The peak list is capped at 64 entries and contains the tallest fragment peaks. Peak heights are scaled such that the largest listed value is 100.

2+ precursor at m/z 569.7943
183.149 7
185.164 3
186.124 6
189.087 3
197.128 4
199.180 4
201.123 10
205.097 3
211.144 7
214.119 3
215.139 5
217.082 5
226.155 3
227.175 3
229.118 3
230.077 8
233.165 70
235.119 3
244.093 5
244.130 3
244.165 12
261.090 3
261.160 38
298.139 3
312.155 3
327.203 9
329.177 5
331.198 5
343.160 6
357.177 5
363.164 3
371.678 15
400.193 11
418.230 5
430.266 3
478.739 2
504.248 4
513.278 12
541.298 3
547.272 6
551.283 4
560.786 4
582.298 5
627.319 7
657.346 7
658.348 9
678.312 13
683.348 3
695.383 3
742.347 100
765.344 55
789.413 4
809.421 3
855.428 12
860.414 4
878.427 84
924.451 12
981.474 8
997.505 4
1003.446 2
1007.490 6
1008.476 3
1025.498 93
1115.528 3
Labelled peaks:
m/z 244.165: y2 +PK
m/z 331.198: y3 +S
m/z 418.230: y4 +S
m/z 547.272: y5 +E
m/z 678.312: y6 +M
m/z 765.344: y7 +S
m/z 878.427: y8 +L
m/z 1025.498: y9 +F
m/z 261.160: b2 +LF
m/z 226.155: y2-H2O
m/z 860.414: y8-H2O
m/z 1007.490: y9-H2O
m/z 1008.476: y9-NH3
m/z 504.248: y9-H2O++
m/z 233.165: a2
m/z 560.786: p-H2O++
m/z 189.087: internal ES-CO
m/z 201.123: internal LS
m/z 217.082: internal ES
m/z 261.090: internal ME
Call: LFLSMESSPK, probability 99%
Modified residues: none
Chemical formula: C51H83N11O16S
Error: +0.0 ppm
Intensity explained: 56%
Cleavages seen: 8 of 9
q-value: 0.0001
Source protein: Dynein heavy chain, cytoplasmic (CTHT_0038920, G0S3U5)
Location: 4196-4205
Organism: Chaetomium thermophilum
Observed mass: 1137.574 Da
Order not fixed by the main ion series: P9-K10

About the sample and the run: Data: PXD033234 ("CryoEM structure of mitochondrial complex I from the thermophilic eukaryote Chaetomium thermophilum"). Species: Thermochaetoides thermophila. Purified complex I reduced with TCEP, alkylated with IAA, digested on S-Trap, C18 desalted; nanoLC on 50 cm C18 column, 45 min gradient, Orbitrap Fusion Lumos data-dependent HCD. Conditions of this sample: material: purified mitochondrial complex I. The digestion used trypsin. For these measurements the instrument was Orbitrap Fusion Lumos and fragmentation was done by HCD.